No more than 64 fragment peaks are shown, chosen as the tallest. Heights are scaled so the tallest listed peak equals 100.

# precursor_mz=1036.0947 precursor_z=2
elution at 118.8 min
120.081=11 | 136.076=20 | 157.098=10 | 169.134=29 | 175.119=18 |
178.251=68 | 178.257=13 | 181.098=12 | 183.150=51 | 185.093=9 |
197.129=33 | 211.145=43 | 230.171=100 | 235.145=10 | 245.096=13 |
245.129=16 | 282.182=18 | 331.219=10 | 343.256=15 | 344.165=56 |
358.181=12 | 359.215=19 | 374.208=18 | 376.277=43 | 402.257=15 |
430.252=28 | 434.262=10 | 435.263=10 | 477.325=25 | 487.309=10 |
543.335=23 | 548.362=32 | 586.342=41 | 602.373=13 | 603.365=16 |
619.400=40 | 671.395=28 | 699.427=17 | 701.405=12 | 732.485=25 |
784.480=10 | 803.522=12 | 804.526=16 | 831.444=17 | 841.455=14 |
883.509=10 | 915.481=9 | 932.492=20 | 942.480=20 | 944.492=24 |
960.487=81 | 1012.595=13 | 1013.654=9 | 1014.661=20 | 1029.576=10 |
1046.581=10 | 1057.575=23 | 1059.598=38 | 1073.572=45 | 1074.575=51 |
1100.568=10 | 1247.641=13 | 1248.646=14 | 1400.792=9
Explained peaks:
175.119: y1 +R
603.365: y5
1059.598: y10
1400.792: y13 +LLD
359.215: b1 +[TMT6plex]-E
430.252: b2 +A
543.335: b3 +I
671.395: b4 +Q
784.480: b5 +L
1012.595: b7 +LD
586.342: y5-NH3
699.427: y6-NH3
331.219: a1
402.257: a2
120.081: imm F
230.171: intact tag
Peptide: [TMT6plex]-EAIQLLDAGNTIPFIAR (99%)
Formula: C91[13C]4H156N23[15N]O27
Error: +3.5 ppm
Intensity explained: 27%
Protein's organism: Desulfitobacterium hafniense
Precursor neutral mass: 2070.175 Da

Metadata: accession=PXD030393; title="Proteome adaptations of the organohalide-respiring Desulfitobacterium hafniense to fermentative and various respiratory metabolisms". The sample derives from Desulfitobacterium hafniense DCB-2. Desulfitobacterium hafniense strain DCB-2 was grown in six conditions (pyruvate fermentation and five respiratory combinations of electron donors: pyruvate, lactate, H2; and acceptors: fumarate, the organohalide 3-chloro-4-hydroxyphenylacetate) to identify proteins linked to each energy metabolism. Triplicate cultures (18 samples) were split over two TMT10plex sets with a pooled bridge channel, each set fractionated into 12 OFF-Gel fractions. Conditions of this sample: strain: DCB-2; material: cells; extract: OFF-Gel peptide fraction; fraction: 01. Protease for the digest: trypsin. These are HCD spectra acquired on Orbitrap Fusion Lumos.